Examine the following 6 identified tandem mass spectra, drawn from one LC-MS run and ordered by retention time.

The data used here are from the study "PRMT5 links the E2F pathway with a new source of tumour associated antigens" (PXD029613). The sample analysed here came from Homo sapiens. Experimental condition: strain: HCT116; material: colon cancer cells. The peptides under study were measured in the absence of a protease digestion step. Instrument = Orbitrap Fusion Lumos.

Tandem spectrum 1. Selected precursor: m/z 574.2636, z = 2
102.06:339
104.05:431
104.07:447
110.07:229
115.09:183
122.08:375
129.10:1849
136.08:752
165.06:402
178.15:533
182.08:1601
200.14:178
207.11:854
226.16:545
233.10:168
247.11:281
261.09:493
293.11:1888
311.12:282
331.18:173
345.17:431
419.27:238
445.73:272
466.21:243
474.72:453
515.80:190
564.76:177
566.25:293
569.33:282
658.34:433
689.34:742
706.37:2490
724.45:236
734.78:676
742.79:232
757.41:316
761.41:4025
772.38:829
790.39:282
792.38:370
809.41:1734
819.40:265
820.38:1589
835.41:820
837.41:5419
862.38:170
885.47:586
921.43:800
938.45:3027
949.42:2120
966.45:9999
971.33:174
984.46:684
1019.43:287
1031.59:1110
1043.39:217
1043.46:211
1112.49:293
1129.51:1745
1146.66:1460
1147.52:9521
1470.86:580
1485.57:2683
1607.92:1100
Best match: KRYSGNMEY
Posterior probability: 0.99
Modified residues: none
Peaks accounted for: 102.06 imm E, 104.05 imm M, 136.08 imm Y, 182.08 y1, 233.10 internal ME-28, 261.09 internal ME, 293.11 y2-18, 311.12 y2, 345.17 b6-17^2, 474.72 b8-18^2, 689.34 b6-17, 706.37 b6, 809.41 a7, 819.40 b7-18, 820.38 b7-17, 837.41 b7, 938.45 a8, 949.42 b8-17, 966.45 b8, 1019.43 y8, 1147.52 parent

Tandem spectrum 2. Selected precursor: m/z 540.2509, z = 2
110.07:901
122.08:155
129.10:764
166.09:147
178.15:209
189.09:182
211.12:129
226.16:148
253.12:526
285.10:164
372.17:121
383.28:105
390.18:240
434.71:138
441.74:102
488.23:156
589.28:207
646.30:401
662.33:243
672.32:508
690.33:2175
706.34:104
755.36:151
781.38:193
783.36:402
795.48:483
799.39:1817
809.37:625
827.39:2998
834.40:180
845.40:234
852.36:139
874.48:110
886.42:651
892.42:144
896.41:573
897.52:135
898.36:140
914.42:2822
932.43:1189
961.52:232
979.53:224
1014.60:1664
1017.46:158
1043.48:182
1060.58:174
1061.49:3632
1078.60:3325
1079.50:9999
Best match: ARMETTHSF
Posterior probability: 0.99
Modified residues: none
Peaks accounted for: 110.07 imm H, 166.09 y1, 211.12 b2-17, 253.12 y2, 372.17 y3-18, 390.18 y3, 488.23 b4, 589.28 b5, 662.33 a6, 672.32 b6-18, 690.33 b6, 799.39 a7, 809.37 b7-18, 827.39 b7, 852.36 y7, 886.42 a8, 896.41 b8-18, 914.42 b8, 1079.50 parent

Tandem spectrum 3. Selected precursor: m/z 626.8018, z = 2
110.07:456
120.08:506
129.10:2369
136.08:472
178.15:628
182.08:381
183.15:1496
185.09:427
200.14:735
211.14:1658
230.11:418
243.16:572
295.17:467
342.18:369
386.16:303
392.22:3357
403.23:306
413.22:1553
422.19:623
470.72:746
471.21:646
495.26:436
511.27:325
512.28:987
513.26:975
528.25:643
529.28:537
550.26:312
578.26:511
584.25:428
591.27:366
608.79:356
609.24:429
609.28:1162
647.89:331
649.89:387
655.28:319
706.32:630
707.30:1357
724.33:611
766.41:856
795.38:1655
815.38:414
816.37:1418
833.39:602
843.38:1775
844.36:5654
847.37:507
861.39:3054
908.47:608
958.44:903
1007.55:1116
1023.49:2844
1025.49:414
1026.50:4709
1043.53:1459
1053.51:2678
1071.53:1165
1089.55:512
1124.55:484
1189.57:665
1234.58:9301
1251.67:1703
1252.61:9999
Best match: QTDLHEHPLY
Posterior probability: 0.99
Modified residues: none
Peaks accounted for: 110.07 imm H, 136.08 imm Y, 182.08 y1, 230.11 b2, 295.17 y2, 392.22 y3, 422.19 b7-18^2, 470.72 b8-18^2, 471.21 b8-17^2, 511.27 y4-18, 529.28 y4, 578.26 b5-17, 706.32 b6-18, 707.30 b6-17, 724.33 b6, 795.38 y6, 833.39 a7, 843.38 b7-18, 844.36 b7-17, 861.39 b7, 908.47 y7, 958.44 b8, 1023.49 y8, 1043.53 a9, 1053.51 b9-18, 1071.53 b9, 1124.55 y9, 1252.61 parent

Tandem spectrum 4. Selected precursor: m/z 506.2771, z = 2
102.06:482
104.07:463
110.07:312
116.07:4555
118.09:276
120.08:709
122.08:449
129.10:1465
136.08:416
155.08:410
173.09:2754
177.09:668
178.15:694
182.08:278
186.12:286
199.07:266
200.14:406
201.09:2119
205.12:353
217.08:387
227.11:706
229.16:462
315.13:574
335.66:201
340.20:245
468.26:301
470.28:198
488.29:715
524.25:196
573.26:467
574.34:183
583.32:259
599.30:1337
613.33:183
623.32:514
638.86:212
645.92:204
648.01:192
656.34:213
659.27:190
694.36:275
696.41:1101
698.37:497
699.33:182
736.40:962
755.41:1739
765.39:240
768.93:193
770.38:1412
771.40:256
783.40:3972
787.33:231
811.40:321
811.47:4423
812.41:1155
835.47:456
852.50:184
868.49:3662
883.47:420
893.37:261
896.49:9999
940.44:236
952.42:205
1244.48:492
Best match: AESERPILP
Posterior probability: 0.98
Modified residues: none
Peaks accounted for: 102.06 imm E, 116.07 y1, 173.09 a2, 199.07 internal ES-18, 201.09 b2, 217.08 internal ES, 229.16 y2, 335.66 b6^2, 573.26 b5, 755.41 a7, 765.39 b7-18, 783.40 b7, 811.47 y7, 868.49 a8, 896.49 b8
Probably co-isolated: AENVMQIHA [z=2] - 227.11 y2, 315.13 b3, 340.20 y3, 468.26 y4, 599.30 y5, 698.37 y6, 812.41 y7

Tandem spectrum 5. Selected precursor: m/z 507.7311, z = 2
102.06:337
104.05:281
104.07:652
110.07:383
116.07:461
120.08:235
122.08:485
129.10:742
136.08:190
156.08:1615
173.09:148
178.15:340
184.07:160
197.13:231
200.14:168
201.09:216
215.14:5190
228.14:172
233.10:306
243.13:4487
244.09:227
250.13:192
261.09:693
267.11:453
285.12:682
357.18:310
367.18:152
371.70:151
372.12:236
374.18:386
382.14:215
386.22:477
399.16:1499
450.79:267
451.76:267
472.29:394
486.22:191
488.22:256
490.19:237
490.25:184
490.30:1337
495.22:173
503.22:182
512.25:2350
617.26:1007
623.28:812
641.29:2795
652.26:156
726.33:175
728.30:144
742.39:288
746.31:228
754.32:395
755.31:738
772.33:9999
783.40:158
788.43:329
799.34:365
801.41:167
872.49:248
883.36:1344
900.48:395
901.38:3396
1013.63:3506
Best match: LEMELNEH
Posterior probability: 0.99
Modified residues: none
Peaks accounted for: 102.06 imm E, 104.05 imm M, 110.07 imm H, 156.08 y1, 200.14 internal LN-28, 215.14 a2, 228.14 internal LN, 233.10 internal EM-28, 243.13 b2, 244.09 internal NE, 261.09 internal EM, 267.11 y2-18, 285.12 y2, 357.18 internal ELN, 374.18 b3, 382.14 y3-17, 399.16 y3, 486.22 internal ELNE, 488.22 internal MELN, 495.22 y4-17, 503.22 b4, 512.25 y4, 623.28 y5-18, 641.29 y5, 754.32 y6-18, 755.31 y6-17, 772.33 y6, 883.36 y7-18, 901.38 y7

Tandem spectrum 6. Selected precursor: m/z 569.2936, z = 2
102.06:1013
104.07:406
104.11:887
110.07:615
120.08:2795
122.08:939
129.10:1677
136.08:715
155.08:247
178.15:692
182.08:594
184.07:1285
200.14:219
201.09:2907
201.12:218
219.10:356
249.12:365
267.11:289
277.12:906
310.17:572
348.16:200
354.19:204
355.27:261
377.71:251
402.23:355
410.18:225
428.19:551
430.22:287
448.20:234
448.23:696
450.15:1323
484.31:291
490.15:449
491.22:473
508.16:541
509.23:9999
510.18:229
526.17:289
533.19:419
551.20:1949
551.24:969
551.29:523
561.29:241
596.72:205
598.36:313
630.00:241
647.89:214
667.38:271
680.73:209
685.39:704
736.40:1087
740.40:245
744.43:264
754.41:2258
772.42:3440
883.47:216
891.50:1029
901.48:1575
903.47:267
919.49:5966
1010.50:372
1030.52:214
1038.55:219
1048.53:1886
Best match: KLLENSSFEA
Posterior probability: 0.99
Modified residues: none
Peaks accounted for: 102.06 imm E, 120.08 imm F, 201.09 y2-18, 219.10 y2, 348.16 y3-18, 355.27 b3, 377.71 b7-18^2, 484.31 b4, 598.36 b5, 667.38 b6-18, 685.39 b6, 744.43 a7, 754.41 b7-18, 772.42 b7, 891.50 a8, 901.48 b8-18, 919.49 b8, 1030.52 b9-18, 1048.53 b9